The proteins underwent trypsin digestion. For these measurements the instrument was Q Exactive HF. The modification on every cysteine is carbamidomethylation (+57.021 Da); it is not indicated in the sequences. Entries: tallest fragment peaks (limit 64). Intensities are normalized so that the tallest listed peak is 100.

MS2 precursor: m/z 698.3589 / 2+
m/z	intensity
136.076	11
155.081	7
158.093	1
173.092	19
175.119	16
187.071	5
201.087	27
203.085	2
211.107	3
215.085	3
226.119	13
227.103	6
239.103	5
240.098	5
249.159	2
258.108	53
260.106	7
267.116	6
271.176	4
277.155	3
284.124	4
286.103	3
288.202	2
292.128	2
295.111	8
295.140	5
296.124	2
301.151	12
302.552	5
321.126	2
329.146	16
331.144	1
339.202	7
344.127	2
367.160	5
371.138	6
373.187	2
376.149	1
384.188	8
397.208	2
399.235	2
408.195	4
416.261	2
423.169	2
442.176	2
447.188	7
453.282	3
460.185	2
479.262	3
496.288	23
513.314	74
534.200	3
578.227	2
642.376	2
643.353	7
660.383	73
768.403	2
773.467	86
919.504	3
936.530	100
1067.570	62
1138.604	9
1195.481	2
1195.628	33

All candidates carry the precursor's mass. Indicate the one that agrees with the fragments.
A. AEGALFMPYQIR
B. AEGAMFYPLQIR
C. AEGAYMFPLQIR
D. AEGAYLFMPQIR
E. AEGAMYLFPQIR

E; AEGAMYLFPQIR. Counting the matched b and y ions gives 9 for A, 11 for B, 10 for C, 10 for D and 14 for E.

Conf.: 0.99
Assigned peaks:
- 136.076: Imm-Y
- 158.093: y1-17
- 173.092: a2
- 175.119: y1
- 187.071: internal EG
- 201.087: b2
- 203.085: internal AM
- 226.119: internal PQ
- 240.098: b3-18
- 249.159: internal YL-28
- 258.108: b3
- 260.106: internal GAM
- 267.116: internal MY-28
- 271.176: y2-17
- 277.155: internal YL
- 288.202: y2
- 295.111: internal MY
- 301.151: a4
- 329.146: b4
- 339.202: internal PQI
- 373.187: internal FPQ
- 399.235: y3-17
- 408.195: internal MYL
- 416.261: y3
- 423.169: internal GAMY
- 442.176: b5-18
- 460.185: b5
- 496.288: y4-17
- 513.314: y4
- 643.353: y5-17
- 660.383: y5
- 773.467: y6
- 919.504: y7-17
- 936.530: y7
- 1067.570: y8
- 1138.604: y9
- 1195.628: y10